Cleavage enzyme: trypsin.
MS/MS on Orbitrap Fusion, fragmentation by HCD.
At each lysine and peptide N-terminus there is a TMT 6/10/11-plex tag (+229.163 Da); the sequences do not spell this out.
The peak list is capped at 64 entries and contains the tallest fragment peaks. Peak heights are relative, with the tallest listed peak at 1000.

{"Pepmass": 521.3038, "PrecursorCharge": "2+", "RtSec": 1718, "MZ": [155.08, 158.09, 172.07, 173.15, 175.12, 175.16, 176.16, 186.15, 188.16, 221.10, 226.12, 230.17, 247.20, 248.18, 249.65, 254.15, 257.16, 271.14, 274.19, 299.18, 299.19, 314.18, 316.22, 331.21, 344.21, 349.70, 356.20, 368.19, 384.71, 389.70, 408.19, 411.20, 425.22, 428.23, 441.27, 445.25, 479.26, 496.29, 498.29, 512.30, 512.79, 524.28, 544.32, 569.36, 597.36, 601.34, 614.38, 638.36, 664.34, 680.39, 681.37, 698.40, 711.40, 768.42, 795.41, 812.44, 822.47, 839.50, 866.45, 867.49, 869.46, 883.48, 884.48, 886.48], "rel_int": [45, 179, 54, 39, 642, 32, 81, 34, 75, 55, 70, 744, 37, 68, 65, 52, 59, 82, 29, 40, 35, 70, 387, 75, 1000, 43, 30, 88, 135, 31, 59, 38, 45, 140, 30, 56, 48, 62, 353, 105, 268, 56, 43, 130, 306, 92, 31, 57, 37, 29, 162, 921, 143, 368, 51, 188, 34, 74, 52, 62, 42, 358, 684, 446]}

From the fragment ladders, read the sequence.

The precursor m/z of 521.3038 at charge 2+ translates to a neutral mass of 1040.593 Da.

y series, read from the C-terminus, starting from water plus a proton (19.018):
y1 175.12: +156.10 = R
y2 274.19: +99.07 = V
y3 331.21: +57.02 = G
y4 445.25: +114.04 = N
y5 544.32: +99.07 = V
y6 601.34: +57.02 = G
y7 698.40: +97.06 = P
Beyond the last y ion, up to the whole peptide (MH+): 343.20 = N with the terminal +229.16

Starting from a proton (1.007), the b series reads from the N-terminus:
b1 344.21: +343.20 = N with the terminal +229.16
b2 441.27: +97.06 = P
b3 498.29: +57.02 = G
b4 597.36: +99.07 = V
b5 711.40: +114.04 = N
b6 768.42: +57.02 = G
b7 867.49: +99.07 = V
Subtract the last b ion from the whole peptide (MH+, less water): 156.10 = R

Record: peptide NPGVNGVR, matched; mass 1040.593 Da, calculated.

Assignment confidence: confident
Fragment assignments: [(155.08, "internal-PG"), (158.09, "y1-NH3"), (172.07, "internal-NG"), (175.12, "y1"), (230.17, "cleaved tag"), (254.15, "internal-PGV"), (257.16, "y2-NH3"), (271.14, "internal-GVN"), (274.19, "y2"), (314.18, "y3-NH3"), (316.22, "a1"), (331.21, "y3"), (344.21, "b1"), (349.70, "y7 2+"), (368.19, "internal-PGVN"), (425.22, "internal-PGVNG"), (428.23, "y4-NH3"), (441.27, "b2"), (445.25, "y4"), (498.29, "b3"), (512.30, "p-H2O 2+"), (512.79, "p-NH3 2+"), (524.28, "internal-PGVNGV"), (544.32, "y5"), (569.36, "a4"), (597.36, "b4"), (601.34, "y6"), (681.37, "y7-NH3"), (698.40, "y7"), (711.40, "b5"), (768.42, "b6"), (839.50, "a7"), (867.49, "b7")]